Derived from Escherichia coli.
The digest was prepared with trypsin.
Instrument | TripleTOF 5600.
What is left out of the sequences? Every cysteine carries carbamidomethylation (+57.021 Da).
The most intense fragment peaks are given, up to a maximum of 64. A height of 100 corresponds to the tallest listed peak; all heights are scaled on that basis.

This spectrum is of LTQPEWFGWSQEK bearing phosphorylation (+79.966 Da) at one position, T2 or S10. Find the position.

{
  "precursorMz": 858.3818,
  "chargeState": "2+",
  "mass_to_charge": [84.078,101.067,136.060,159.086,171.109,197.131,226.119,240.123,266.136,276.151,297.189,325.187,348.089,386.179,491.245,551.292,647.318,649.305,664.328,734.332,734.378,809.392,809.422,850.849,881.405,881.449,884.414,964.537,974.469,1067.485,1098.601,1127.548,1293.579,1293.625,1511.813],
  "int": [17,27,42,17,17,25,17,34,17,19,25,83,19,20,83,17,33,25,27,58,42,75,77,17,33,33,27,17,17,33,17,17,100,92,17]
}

A modification at T2 accounts for y4 at 491.245, y6 at 734.332 and y10 at 1293.579, whereas one at S10 does not. T2 is the site: LT[Phospho]QPEWFGWSQEK.

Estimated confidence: 99%
Labelled peaks:
  1293.58 y10
  325.19 b3-98
  491.25 y4
  809.39 parent-98^2
  734.33 y6
  881.41 y7
  1067.49 y8
  884.41 b7-98
  197.13 b2-98
  276.15 y2